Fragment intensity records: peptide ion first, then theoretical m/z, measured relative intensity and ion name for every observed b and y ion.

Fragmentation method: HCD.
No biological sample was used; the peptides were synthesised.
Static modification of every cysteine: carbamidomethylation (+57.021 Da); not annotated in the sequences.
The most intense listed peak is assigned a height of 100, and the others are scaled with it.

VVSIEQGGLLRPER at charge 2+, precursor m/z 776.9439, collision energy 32
mz 175.119 intensity 100 (y1); mz 199.144 intensity 49 (b2); mz 286.176 intensity 55 (b3)
mz 401.214 intensity 89 (y3); mz 449.267 intensity 9 (y8^2+); mz 513.296 intensity 97 (y9^2+)
mz 528.303 intensity 8 (b5); mz 557.315 intensity 12 (y4); mz 577.817 intensity 16 (y10^2+)
mz 634.359 intensity 30 (y11^2+); mz 670.399 intensity 6 (y5); mz 677.875 intensity 86 (y12^2+)
mz 727.410 intensity 39 (y13^2+); mz 783.484 intensity 5 (y6); mz 840.505 intensity 6 (y7)
mz 897.526 intensity 22 (y8); mz 1025.585 intensity 18 (y9); mz 1152.674 intensity 41 (b11)
mz 1154.628 intensity 20 (y10); mz 1267.712 intensity 5 (y11); mz 1354.744 intensity 13 (y12)
mz 1378.769 intensity 42 (b13)

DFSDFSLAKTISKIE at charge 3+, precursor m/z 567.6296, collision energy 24
mz 148.060 intensity 1 (y1); mz 261.145 intensity 3 (y2); mz 263.103 intensity 16 (b2)
mz 295.181 intensity 1 (y5^2+); mz 345.705 intensity 1 (y6^2+); mz 350.135 intensity 3 (b3)
mz 389.239 intensity 1 (y3); mz 409.753 intensity 1 (y7^2+); mz 445.271 intensity 1 (y8^2+)
mz 465.162 intensity 1 (b4); mz 476.271 intensity 3 (y4); mz 501.813 intensity 1 (y9^2+)
mz 506.243 intensity 1 (b9^2+); mz 545.329 intensity 5 (y10^2+); mz 556.767 intensity 1 (b10^2+)
mz 589.356 intensity 1 (y5); mz 612.230 intensity 1 (b5); mz 618.864 intensity 9 (y11^2+)
mz 676.377 intensity 13 (y12^2+); mz 690.403 intensity 2 (y6); mz 699.262 intensity 1 (b6)
mz 719.893 intensity 100 (y13^2+); mz 793.427 intensity 1 (y14^2+); mz 818.498 intensity 1 (y7)
mz 883.383 intensity 1 (b8); mz 889.535 intensity 1 (y8); mz 1002.619 intensity 1 (y9)
mz 1089.651 intensity 1 (y10); mz 1112.526 intensity 1 (b10); mz 1236.720 intensity 1 (y11)

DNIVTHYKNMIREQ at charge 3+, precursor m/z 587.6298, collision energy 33
mz 147.076 intensity 100 (y1); mz 230.077 intensity 39 (b2); mz 343.161 intensity 5 (b3)
mz 432.220 intensity 5 (y3); mz 459.745 intensity 2 (y7^2+); mz 541.277 intensity 3 (y8^2+)
mz 609.806 intensity 13 (y9^2+); mz 660.330 intensity 17 (y10^2+); mz 676.345 intensity 6 (y5)
mz 709.864 intensity 19 (y11^2+); mz 766.406 intensity 9 (y12^2+); mz 790.388 intensity 11 (y6)
mz 918.483 intensity 6 (y7); mz 1081.546 intensity 6 (y8); mz 1218.605 intensity 1 (y9)

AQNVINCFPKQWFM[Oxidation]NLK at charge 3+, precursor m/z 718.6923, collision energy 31
mz 147.113 intensity 15 (y1); mz 200.103 intensity 100 (b2); mz 260.197 intensity 8 (y2)
mz 314.146 intensity 42 (b3); mz 374.240 intensity 8 (y3); mz 413.214 intensity 16 (b4)
mz 521.275 intensity 5 (y4); mz 604.318 intensity 13 (y9^2+); mz 668.344 intensity 14 (y5)
mz 677.852 intensity 4 (y10^2+); mz 757.868 intensity 8 (y11^2+); mz 814.889 intensity 25 (y12^2+)
mz 854.423 intensity 10 (y6); mz 871.431 intensity 49 (y13^2+); mz 920.966 intensity 11 (y14^2+)
mz 977.987 intensity 36 (y15^2+); mz 982.482 intensity 6 (y7); mz 1110.576 intensity 2 (y8)
mz 1207.629 intensity 25 (y9)

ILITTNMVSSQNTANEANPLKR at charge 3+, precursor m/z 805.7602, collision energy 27
mz 175.119 intensity 11 (y1); mz 227.175 intensity 100 (b2); mz 303.214 intensity 2 (y2)
mz 340.259 intensity 13 (b3); mz 349.719 intensity 1 (y6^2+); mz 441.307 intensity 8 (b4)
mz 471.262 intensity 2 (y8^2+); mz 506.780 intensity 2 (y9^2+); mz 513.351 intensity 15 (y4)
mz 542.355 intensity 1 (b5); mz 614.326 intensity 3 (y11^2+); mz 627.394 intensity 6 (y5)
mz 678.355 intensity 3 (y12^2+); mz 698.431 intensity 6 (y6); mz 721.871 intensity 9 (y13^2+)
mz 765.387 intensity 45 (y14^2+); mz 787.438 intensity 3 (b7); mz 814.921 intensity 39 (y15^2+)
mz 827.473 intensity 4 (y7); mz 880.441 intensity 23 (y16^2+); mz 937.463 intensity 34 (y17^2+)
mz 941.516 intensity 7 (y8); mz 987.987 intensity 37 (y18^2+); mz 1012.553 intensity 6 (y9)
mz 1038.511 intensity 79 (y19^2+); mz 1095.053 intensity 59 (y20^2+); mz 1113.601 intensity 5 (y10)
mz 1151.595 intensity 7 (y21^2+); mz 1227.644 intensity 5 (y11); mz 1355.703 intensity 2 (y12)
mz 1442.735 intensity 3 (y13); mz 1529.767 intensity 8 (y14)

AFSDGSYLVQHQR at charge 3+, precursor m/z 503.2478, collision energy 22
mz 219.113 intensity 11 (b2); mz 303.178 intensity 1 (y2); mz 306.145 intensity 1 (b3)
mz 440.236 intensity 1 (y3); mz 515.775 intensity 2 (y8^2+); mz 544.286 intensity 9 (y9^2+)
mz 568.295 intensity 2 (y4); mz 601.799 intensity 10 (y10^2+); mz 645.315 intensity 100 (y11^2+)
mz 667.363 intensity 2 (y5); mz 718.849 intensity 7 (y12^2+); mz 780.448 intensity 1 (y6)

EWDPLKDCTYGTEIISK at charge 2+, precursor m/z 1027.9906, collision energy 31
mz 147.113 intensity 12 (y1); mz 234.145 intensity 60 (y2); mz 316.129 intensity 4 (b2)
mz 347.229 intensity 35 (y3); mz 431.156 intensity 13 (b3); mz 460.313 intensity 19 (y4)
mz 528.209 intensity 2 (b4); mz 589.356 intensity 8 (y5); mz 641.293 intensity 7 (b5)
mz 690.403 intensity 4 (y6); mz 707.848 intensity 16 (y12^2+); mz 733.816 intensity 2 (b12^2+)
mz 747.425 intensity 14 (y7); mz 764.390 intensity 6 (y13^2+); mz 769.388 intensity 3 (b6)
mz 798.338 intensity 8 (b13^2+); mz 812.916 intensity 100 (y14^2+); mz 854.880 intensity 4 (b14^2+)
mz 870.430 intensity 15 (y15^2+); mz 884.415 intensity 5 (b7); mz 910.488 intensity 7 (y8)
mz 963.469 intensity 2 (y16^2+); mz 1011.536 intensity 9 (y9); mz 1044.446 intensity 3 (b8)
mz 1145.493 intensity 2 (b9); mz 1171.566 intensity 12 (y10); mz 1286.593 intensity 28 (y11)
mz 1414.688 intensity 12 (y12); mz 1595.668 intensity 2 (b13); mz 1624.825 intensity 5 (y14)

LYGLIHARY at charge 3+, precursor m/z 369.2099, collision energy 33
mz 182.081 intensity 1 (y1); mz 273.643 intensity 46 (y4^2+); mz 277.155 intensity 1 (b2)
mz 330.185 intensity 15 (y5^2+); mz 334.176 intensity 11 (b3); mz 338.182 intensity 7 (y2)
mz 386.727 intensity 3 (y6^2+); mz 409.219 intensity 42 (y3); mz 415.238 intensity 16 (y7^2+)
mz 496.769 intensity 4 (y8^2+); mz 546.278 intensity 100 (y4); mz 659.362 intensity 45 (y5)
mz 772.446 intensity 8 (y6); mz 829.468 intensity 24 (y7)

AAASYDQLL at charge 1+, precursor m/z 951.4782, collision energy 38
mz 132.102 intensity 19 (y1); mz 143.081 intensity 100 (b2); mz 214.119 intensity 62 (b3)
mz 245.186 intensity 11 (y2); mz 301.151 intensity 43 (b4); mz 373.245 intensity 1 (y3)
mz 464.214 intensity 6 (b5); mz 579.241 intensity 11 (b6); mz 707.299 intensity 2 (b7)

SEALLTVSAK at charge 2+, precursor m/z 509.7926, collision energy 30
mz 147.113 intensity 11 (y1); mz 217.082 intensity 100 (b2); mz 218.150 intensity 5 (y2)
mz 288.119 intensity 70 (b3); mz 305.182 intensity 18 (y3); mz 309.695 intensity 2 (y6^2+)
mz 366.237 intensity 1 (y7^2+); mz 401.203 intensity 14 (b4); mz 401.755 intensity 1 (y8^2+)
mz 404.250 intensity 11 (y4); mz 505.298 intensity 49 (y5); mz 514.287 intensity 3 (b5)
mz 618.382 intensity 71 (y6); mz 731.466 intensity 40 (y7); mz 802.503 intensity 95 (y8)
mz 931.546 intensity 1 (y9)

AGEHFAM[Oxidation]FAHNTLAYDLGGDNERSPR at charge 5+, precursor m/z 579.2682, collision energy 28
mz 129.066 intensity 1 (b2); mz 175.119 intensity 2 (y1); mz 258.156 intensity 2 (y4^2+)
mz 272.172 intensity 2 (y2); mz 367.520 intensity 4 (y10^3+); mz 379.699 intensity 6 (y6^2+)
mz 444.193 intensity 2 (b12^3+); mz 460.216 intensity 2 (y12^3+); mz 465.723 intensity 11 (y8^2+)
mz 494.234 intensity 100 (y9^2+); mz 550.776 intensity 43 (y10^2+); mz 558.240 intensity 2 (b10^2+)
mz 608.289 intensity 40 (y11^2+); mz 615.261 intensity 5 (b11^2+); mz 665.785 intensity 21 (b12^2+)
mz 689.821 intensity 12 (y12^2+); mz 722.327 intensity 15 (b13^2+); mz 725.339 intensity 7 (y13^2+)
mz 757.846 intensity 36 (b14^2+); mz 839.378 intensity 3 (b15^2+); mz 896.891 intensity 18 (b16^2+)

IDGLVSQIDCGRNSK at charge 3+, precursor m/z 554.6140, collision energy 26
mz 147.113 intensity 3 (y1); mz 229.118 intensity 24 (b2); mz 234.145 intensity 1 (y2)
mz 286.140 intensity 22 (b3); mz 348.188 intensity 1 (y3); mz 361.174 intensity 2 (y6^2+)
mz 399.224 intensity 4 (b4); mz 418.688 intensity 1 (y7^2+); mz 475.230 intensity 3 (y8^2+)
mz 498.292 intensity 1 (b5); mz 539.259 intensity 4 (y9^2+); mz 561.310 intensity 2 (y5)
mz 582.775 intensity 52 (y10^2+); mz 632.309 intensity 70 (y11^2+); mz 688.851 intensity 7 (y12^2+)
mz 713.383 intensity 2 (b7); mz 717.362 intensity 100 (y13^2+); mz 721.341 intensity 11 (y6)
mz 758.365 intensity 1 (b14^2+); mz 774.875 intensity 94 (y14^2+); mz 836.368 intensity 7 (y7)
mz 949.452 intensity 6 (y8); mz 1077.511 intensity 2 (y9); mz 1164.543 intensity 5 (y10)
mz 1263.611 intensity 1 (y11)

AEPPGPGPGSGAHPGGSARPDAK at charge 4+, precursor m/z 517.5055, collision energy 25
mz 147.113 intensity 1 (y1); mz 201.087 intensity 1 (b2); mz 218.150 intensity 27 (y2)
mz 298.140 intensity 43 (b3); mz 319.170 intensity 2 (y10^3+); mz 364.856 intensity 2 (y11^3+)
mz 452.214 intensity 25 (b5); mz 478.251 intensity 18 (y10^2+); mz 487.911 intensity 50 (y16^3+)
mz 506.918 intensity 2 (y17^3+); mz 539.269 intensity 19 (y18^3+); mz 546.781 intensity 3 (y11^2+)
mz 556.760 intensity 5 (b13^2+); mz 558.276 intensity 10 (y19^3+); mz 590.627 intensity 100 (y20^3+)
mz 606.288 intensity 20 (b7); mz 610.810 intensity 10 (y13^2+); mz 617.291 intensity 48 (b21^3+)
mz 622.978 intensity 5 (y21^3+); mz 654.326 intensity 11 (y14^2+); mz 682.837 intensity 17 (y15^2+)
mz 731.363 intensity 21 (y16^2+); mz 759.874 intensity 18 (y17^2+); mz 760.362 intensity 12 (b9)
mz 808.400 intensity 2 (y18^2+); mz 955.496 intensity 2 (y10)

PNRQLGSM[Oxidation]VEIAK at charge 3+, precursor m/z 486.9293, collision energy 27
mz 147.113 intensity 53 (y1); mz 212.103 intensity 8 (b2); mz 218.150 intensity 32 (y2)
mz 248.635 intensity 16 (b4^2+); mz 305.177 intensity 26 (b5^2+); mz 331.234 intensity 21 (y3)
mz 333.688 intensity 10 (b6^2+); mz 353.694 intensity 9 (y6^2+); mz 368.204 intensity 14 (b3)
mz 377.204 intensity 13 (b7^2+); mz 397.210 intensity 11 (y7^2+); mz 425.721 intensity 8 (y8^2+)
mz 450.721 intensity 37 (b8^2+); mz 460.277 intensity 34 (y4); mz 482.263 intensity 4 (y9^2+)
mz 496.263 intensity 19 (b4); mz 500.256 intensity 18 (b9^2+); mz 559.345 intensity 42 (y5)
mz 564.777 intensity 79 (b10^2+); mz 609.347 intensity 17 (b5); mz 621.319 intensity 21 (b11^2+)
mz 624.342 intensity 24 (y11^2+); mz 656.838 intensity 12 (b12^2+); mz 666.368 intensity 27 (b6)
mz 681.364 intensity 100 (y12^2+); mz 706.380 intensity 14 (y6); mz 753.400 intensity 13 (b7)
mz 793.412 intensity 18 (y7); mz 850.434 intensity 31 (y8); mz 900.436 intensity 6 (b8)
mz 963.518 intensity 3 (y9); mz 1128.547 intensity 4 (b10)